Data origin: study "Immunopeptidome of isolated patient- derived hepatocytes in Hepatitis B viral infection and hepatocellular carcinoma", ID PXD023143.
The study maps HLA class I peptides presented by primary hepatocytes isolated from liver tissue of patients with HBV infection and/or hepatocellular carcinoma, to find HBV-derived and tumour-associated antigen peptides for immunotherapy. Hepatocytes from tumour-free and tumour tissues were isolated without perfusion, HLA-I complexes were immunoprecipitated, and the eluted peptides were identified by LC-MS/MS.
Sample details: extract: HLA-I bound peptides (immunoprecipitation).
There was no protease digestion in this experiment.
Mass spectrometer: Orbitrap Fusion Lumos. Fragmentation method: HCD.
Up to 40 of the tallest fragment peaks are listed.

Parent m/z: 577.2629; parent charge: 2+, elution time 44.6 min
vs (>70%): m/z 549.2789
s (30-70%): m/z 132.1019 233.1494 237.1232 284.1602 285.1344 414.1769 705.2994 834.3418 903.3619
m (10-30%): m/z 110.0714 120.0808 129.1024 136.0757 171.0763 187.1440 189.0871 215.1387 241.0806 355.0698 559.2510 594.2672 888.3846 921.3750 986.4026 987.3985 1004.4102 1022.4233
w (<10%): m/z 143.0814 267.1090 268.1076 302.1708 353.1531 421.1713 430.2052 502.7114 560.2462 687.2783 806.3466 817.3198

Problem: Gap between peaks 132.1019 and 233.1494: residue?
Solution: The gap equals 101.0475 and corresponds to threonine (T), which has a residue mass of 101.0477.

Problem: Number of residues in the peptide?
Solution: 9 residues in total.

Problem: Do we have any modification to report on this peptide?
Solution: Modifications to report: none.

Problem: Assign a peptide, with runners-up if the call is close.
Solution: FHEYQESTI
Estimated probability: 99%

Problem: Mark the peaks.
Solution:
mz,ion
834.3418,b6
233.1494,y2
285.1344,b2
414.1769,b3
705.2994,b5
903.3619,b7-H2O
132.1019,y1
136.0757,immonium Y
1004.4102,b8-H2O
921.3750,b7
215.1387,y2-H2O
1022.4233,b8
171.0763,internal ST-H2O
189.0871,internal ST
120.0808,immonium F
110.0714,immonium H
502.7114,b8-H2O^2
806.3466,a6
267.1090,internal HE
421.1713,internal EYQ
353.1531,b5^2
817.3198,b6-NH3
302.1708,y3-H2O

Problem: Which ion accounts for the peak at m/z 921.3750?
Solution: The ion b7 gives the peak at m/z 921.3750; it corresponds to the first 7 residues (FHEYQES), charge 1+.